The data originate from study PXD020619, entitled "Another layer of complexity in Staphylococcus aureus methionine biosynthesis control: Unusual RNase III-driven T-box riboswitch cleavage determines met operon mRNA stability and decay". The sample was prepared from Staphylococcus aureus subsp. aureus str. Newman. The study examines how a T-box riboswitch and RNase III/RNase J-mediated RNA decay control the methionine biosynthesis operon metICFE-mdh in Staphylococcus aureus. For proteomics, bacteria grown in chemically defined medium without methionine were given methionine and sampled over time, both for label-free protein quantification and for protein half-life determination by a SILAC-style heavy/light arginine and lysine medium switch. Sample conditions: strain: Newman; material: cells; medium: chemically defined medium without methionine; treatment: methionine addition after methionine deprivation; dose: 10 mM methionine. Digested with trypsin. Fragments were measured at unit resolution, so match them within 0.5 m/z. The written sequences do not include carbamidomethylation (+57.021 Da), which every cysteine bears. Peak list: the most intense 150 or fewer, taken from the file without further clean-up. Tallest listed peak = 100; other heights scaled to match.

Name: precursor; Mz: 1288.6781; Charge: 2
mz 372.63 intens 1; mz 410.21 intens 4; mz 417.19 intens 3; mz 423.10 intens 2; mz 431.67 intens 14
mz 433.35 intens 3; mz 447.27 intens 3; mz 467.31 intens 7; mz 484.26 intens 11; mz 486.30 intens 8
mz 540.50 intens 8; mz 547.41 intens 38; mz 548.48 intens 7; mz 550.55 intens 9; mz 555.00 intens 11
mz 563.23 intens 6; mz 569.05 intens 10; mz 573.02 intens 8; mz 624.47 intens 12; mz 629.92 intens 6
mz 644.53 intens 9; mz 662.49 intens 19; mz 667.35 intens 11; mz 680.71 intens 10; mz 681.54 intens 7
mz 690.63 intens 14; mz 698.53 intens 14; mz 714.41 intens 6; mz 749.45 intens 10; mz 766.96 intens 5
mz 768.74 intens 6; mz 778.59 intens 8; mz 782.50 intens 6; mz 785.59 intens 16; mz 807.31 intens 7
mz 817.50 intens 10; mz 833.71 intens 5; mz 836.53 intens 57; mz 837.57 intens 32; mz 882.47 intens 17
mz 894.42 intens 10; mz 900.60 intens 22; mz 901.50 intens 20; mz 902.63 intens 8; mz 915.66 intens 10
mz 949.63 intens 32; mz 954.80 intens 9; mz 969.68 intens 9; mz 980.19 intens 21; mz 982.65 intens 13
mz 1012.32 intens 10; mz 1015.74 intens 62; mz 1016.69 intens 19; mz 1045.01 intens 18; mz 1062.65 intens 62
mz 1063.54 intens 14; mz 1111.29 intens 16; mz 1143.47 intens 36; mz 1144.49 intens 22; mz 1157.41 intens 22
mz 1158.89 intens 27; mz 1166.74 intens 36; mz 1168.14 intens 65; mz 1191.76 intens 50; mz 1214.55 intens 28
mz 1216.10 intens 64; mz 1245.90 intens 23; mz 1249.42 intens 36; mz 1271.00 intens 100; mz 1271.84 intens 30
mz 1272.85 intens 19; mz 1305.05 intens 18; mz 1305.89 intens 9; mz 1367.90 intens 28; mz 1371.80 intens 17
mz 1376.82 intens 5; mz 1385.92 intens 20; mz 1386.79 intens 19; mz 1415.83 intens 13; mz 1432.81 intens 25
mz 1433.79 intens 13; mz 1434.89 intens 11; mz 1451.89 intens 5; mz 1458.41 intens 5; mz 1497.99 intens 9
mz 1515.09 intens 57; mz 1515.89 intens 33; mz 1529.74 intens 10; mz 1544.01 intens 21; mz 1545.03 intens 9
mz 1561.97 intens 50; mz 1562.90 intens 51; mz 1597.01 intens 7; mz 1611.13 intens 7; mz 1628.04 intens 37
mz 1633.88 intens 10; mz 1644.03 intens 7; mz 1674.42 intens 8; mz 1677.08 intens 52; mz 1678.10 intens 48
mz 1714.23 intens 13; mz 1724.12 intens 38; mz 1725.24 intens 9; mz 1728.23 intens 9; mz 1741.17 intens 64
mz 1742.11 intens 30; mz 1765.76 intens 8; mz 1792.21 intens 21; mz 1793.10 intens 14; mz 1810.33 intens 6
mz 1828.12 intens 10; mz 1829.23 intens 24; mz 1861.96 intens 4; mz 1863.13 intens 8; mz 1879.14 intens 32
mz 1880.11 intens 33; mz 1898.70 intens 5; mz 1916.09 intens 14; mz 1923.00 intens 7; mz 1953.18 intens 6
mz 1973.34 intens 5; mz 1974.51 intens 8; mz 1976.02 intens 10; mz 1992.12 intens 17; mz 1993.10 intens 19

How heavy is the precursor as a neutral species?
A neutral mass of 2575.342 Da follows from (m/z − 1.00728) × 2.

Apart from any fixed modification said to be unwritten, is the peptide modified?
No, none.

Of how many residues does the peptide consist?
The peptide is 23 residues long.

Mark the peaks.
547.41: y5
662.49: y6 +D
749.45: y7 +S
836.53: y8 +S
949.63: y9 +L
1062.65: y10 +L
1191.76: y11 +E
1305.05: y12 +L
1432.81: y13 +K
1561.97: y14 +E
1677.08: y15 +D
1792.21: y16 +D
1879.14: y17 +S
1992.12: y18 +L
1111.29: y20++ +QT
484.26: b4
698.53: b6 +TL
785.59: b7 +S
900.60: b8 +D
1015.74: b9 +D
1385.92: b12 +EKL
1515.09: b13 +E
1628.04: b14 +L
1741.17: b15 +L
1828.12: b16 +S
1216.10: b22++
1415.83: y13-NH3
1544.01: y14-H2O
1861.96: y17-NH3
467.31: b4-NH3
680.71: b6-H2O
768.74: b7-NH3
882.47: b8-H2O
1367.90: b12-H2O
1497.99: b13-NH3
1611.13: b14-NH3
548.48: y5 isotope
837.57: y8 isotope
1016.69: b9 isotope
1063.54: y10 isotope
1305.89: y12 isotope
1386.79: b12 isotope
1433.79: y13 isotope
1515.89: b13 isotope
1545.03: y14-H2O isotope
1562.90: y14 isotope
1678.10: y15 isotope
1742.11: b15 isotope
1793.10: y16 isotope
1880.11: y17 isotope
1993.10: y18 isotope

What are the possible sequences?
#1 NKLQTLSDDEKLELLSSDGMLVK, probability 99%

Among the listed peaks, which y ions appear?
y5, y6, y7, y8, y9, y10, y11, y12, y13, y14, y15, y16, y17, y18 and y20.

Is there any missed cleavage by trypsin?
The sequence shows 2: after K2 and K11.